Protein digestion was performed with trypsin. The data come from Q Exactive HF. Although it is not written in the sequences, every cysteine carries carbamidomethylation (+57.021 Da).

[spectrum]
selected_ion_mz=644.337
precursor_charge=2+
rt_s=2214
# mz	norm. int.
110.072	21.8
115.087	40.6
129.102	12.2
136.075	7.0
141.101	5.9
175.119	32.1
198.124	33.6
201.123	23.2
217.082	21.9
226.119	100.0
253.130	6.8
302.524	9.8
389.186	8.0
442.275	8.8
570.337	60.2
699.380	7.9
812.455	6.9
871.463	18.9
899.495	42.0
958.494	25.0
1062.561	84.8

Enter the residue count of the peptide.
It contains 11 residues.

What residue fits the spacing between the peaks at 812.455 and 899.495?
The spacing of 87.040 matches serine (S), whose residue mass is 87.032.

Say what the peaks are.
136.08 [immonium Y] | 175.12 [y1] | 198.12 [a2] | 201.12 [internal SL] | 226.12 [b2] | 389.19 [b3] | 570.34 [y5] | 699.38 [y6] | 812.46 [y7] | 899.50 [y8] | 1062.56 [y9]

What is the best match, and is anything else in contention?
PQYSLEPVAQR
Confidence in the match: firm, 99%
Other possibilities: none